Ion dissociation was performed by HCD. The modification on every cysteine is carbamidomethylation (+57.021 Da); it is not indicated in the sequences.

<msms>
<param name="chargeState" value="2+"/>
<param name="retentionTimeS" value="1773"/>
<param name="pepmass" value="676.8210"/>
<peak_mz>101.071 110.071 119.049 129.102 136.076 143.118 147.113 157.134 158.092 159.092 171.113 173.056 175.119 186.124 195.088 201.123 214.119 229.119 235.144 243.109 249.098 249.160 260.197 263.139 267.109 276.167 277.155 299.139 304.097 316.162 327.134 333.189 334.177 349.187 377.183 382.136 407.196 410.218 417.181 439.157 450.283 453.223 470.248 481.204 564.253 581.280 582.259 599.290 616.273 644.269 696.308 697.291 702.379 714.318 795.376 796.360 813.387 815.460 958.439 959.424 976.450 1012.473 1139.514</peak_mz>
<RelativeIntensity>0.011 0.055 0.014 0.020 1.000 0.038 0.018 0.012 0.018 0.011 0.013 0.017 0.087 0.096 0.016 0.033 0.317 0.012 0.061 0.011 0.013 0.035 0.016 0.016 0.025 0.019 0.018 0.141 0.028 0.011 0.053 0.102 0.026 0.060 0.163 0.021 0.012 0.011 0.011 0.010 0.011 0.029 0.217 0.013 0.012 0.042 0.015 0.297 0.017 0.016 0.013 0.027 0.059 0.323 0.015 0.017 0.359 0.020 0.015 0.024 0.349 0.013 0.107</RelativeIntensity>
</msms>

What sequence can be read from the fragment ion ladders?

Precursor at m/z 676.8210 and 2+, hence neutral mass 1351.627 Da.

Starting from water plus a proton (19.018), the y series reads from the C-terminus:
y1 175.119: +156.101 = R
y2 276.167: +101.048 = T
y3 333.189: +57.022 = G
y4 470.248: +137.059 = H
y5 599.290: +129.042 = E
y6 714.318: +115.028 = D
y7 813.387: +99.069 = V
y8 976.450: +163.063 = Y
y9 1139.514: +163.064 = Y
Delta (MH+ - last y): 213.12 = possibly G + R, or N + V (order not shown)

In the b series, reading runs from the N-terminus and begins at a proton (1.007):
b2 214.119: +213.112 = possibly G + R, or N + V (order not shown)
b3 377.183: +163.064 = Y

These steps get as far as <213.112>YYVDEHGTR, leaving the gaps open.

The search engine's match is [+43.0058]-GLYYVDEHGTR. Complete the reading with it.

213.112 = [+43.0058]-GL (calculated 213.111)
Calculated mass 1351.616 Da; observed 1351.627 Da.

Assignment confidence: secure, 99%
Explained peaks:
mz,ion
136.08,imm(Y)
813.39,y7
976.45,y8
714.32,y6
214.12,b2
599.29,y5
470.25,y4
377.18,b3
299.14,internal YY-CO
1139.51,y9
333.19,y3
186.12,a2
175.12,y1
235.14,internal YV-CO
349.19,a3
110.07,imm(H)
327.13,internal YY
581.28,y5-H2O
249.16,internal LY-CO
453.22,y4-NH3
697.29,y6-NH3
267.11,internal EH
959.42,y8-NH3
382.14,internal DEH
276.17,y2
277.16,internal LY
158.09,y1-NH3
796.36,y7-NH3
263.14,internal YV
195.09,internal HG
582.26,y5-NH3
795.38,y7-H2O
958.44,y8-H2O
249.10,internal EH-H2O
696.31,y6-H2O
481.20,internal VDEH
407.20,y7²⁺
316.16,y3-NH3
439.16,internal DEHG